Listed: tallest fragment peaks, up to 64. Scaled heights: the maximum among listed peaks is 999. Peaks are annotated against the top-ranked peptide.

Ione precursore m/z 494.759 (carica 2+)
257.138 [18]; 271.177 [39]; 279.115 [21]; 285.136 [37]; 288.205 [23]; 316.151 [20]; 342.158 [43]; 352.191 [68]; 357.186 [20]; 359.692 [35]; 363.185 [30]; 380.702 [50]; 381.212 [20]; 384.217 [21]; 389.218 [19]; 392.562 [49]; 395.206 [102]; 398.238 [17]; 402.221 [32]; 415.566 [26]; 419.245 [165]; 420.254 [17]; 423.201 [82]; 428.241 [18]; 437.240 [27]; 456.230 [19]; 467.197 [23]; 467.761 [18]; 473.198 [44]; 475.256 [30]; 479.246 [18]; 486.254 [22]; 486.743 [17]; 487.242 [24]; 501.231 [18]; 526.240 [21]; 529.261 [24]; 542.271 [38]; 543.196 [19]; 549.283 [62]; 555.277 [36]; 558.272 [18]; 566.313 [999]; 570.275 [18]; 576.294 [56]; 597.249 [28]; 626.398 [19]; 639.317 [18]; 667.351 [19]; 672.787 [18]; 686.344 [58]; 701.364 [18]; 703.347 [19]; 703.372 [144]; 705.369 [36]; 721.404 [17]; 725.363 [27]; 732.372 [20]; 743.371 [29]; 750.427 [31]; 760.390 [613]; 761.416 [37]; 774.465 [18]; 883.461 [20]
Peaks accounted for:
- y2 +LR, 288.205
- y3 +M, 419.245
- y4 +F, 566.313
- y5 +H, 703.372
- y5^2, 352.191
- y6 +G, 760.390
- y6^2, 380.702
- y7^2 +L, 437.240
- b4, 423.201
- b5 +F, 570.275
- y2-NH3, 271.177
- y3-NH3, 402.221
- y4-NH3, 549.283
- y5-NH3, 686.344
- y6-NH3, 743.371
- b6-H2O^2, 342.158
- a4, 395.206
- a5, 542.271
- internal-HF, 285.136
- internal-GHFM, 473.198
- internal-HFML, 529.261
Call: DLGHFMLR
Confidence in the match: confident
Explained intensity: 73%
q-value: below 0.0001
Cleavage: one end was not made by the enzyme
Stretches of unproven order: L7-R8

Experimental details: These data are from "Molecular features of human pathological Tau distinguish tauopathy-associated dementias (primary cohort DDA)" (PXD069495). Species of origin: Homo sapiens. Sample conditions: material: cerebral cortex; clinical group: Alzheimer disease; extract: sarkosyl-insoluble fraction. The peptides result from digestion with trypsin. Which instrument? timsTOF Pro.